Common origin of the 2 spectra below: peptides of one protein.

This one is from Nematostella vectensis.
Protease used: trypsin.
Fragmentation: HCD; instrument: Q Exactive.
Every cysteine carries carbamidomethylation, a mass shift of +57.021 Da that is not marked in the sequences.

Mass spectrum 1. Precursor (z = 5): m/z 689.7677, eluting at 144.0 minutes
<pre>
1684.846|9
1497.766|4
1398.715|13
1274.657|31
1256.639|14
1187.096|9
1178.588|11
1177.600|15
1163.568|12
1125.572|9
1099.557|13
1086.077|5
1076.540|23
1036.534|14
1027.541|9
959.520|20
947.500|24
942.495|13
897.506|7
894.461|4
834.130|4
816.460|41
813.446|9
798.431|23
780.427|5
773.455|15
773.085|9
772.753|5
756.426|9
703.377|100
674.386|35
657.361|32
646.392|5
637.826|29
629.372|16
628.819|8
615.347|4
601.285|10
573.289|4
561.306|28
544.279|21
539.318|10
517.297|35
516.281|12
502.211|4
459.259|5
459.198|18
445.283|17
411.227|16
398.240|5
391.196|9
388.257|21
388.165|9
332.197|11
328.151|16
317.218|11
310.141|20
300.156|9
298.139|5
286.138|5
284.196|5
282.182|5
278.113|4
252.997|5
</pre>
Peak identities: 317.218 y3 +GIK | 388.257 y4 +A | 517.297 y5 +E | 703.377 y6 +W | 816.460 y7 +L | 947.500 y8 +M | 1076.540 y9 +E | 1177.600 y10 +T | 637.826 y11++ +P | 1684.846 y15 | 1036.534 y19++ | 1187.096 y22++ +SDV | 284.196 b3 +LGL | 561.306 b5 +YN | 674.386 b6 +L | 773.455 b7 +V | 959.520 b9 +GE | 1274.657 b12 +ISD | 1086.077 b21++ | 628.819 y11-H2O++ | 1027.541 y19-H2O++ | 1178.588 y22-NH3++ | 544.279 b5-NH3 | 657.361 b6-NH3 | 756.426 b7-NH3 | 813.446 b8-NH3 | 942.495 b9-NH3 | 1256.639 b12-H2O | 646.392 a6 | 278.113 int(YN) | 282.182 int(PIA) | 286.138 int(VGE) | 298.139 int(AEP) | 300.156 int(GEI) | 310.141 int(EPT-H2O) | 328.151 int(EPT) | 391.196 int(LYN)
Peptide: LGLYNLVGEISDVGTTKPIAEPTEMLWEAGIK (confidence 99%)

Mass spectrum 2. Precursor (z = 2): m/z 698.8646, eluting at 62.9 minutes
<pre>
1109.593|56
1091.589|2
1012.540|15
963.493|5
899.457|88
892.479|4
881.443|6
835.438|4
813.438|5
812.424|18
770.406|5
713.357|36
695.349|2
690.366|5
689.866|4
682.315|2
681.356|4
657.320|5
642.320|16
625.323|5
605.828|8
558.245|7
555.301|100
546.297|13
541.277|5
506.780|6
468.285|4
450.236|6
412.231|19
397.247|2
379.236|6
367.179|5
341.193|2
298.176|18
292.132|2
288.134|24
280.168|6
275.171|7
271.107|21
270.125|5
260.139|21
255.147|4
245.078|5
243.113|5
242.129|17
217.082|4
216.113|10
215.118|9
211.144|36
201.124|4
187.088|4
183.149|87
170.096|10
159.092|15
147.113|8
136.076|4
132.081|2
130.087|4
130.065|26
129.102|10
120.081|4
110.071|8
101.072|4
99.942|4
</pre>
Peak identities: 147.113 y1 +K | 275.171 y3 +GA | 412.231 y4 +H | 541.277 y5 +E | 642.320 y6 +T | 713.357 y7 +A | 812.424 y8 +V | 899.457 y9 +S | 450.236 y9++ | 1012.540 y10 +I | 506.780 y10++ | 1109.593 y11 +P | 555.301 y11++ | 605.828 y12++ +T | 288.134 b2 +WT | 129.102 y1-H2O | 130.087 y1-NH3 | 201.124 y2-NH3 | 695.349 y7-H2O | 881.443 y9-H2O | 1091.589 y11-H2O | 546.297 y11-H2O++ | 270.125 b2-H2O | 367.179 b3-H2O | 260.139 a2 | 689.866 precursor-H2O++ | 183.149 int(PI-CO) | 211.144 int(PI) | 280.168 int(PIS-H2O) | 298.176 int(PIS) | 397.247 int(PISV) | 468.285 int(PISVA) | 110.071 imm(H) | 159.092 imm(W) | 690.366 precursor-H2O++ 13C
Peptide: WTPISVATEHGAK (confidence 99%)

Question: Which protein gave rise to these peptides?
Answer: Amidohydrolase 3 domain-containing protein (NEMVEDRAFT_v1g237634, A7T0L2).

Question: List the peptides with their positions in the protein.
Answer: LGLYNLVGEISDVGTTKPIAEPTEMLWEAGIK (11-42), WTPISVATEHGAK (183-195).

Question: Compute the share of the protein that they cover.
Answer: That is 45 of 242 residues, so 19%.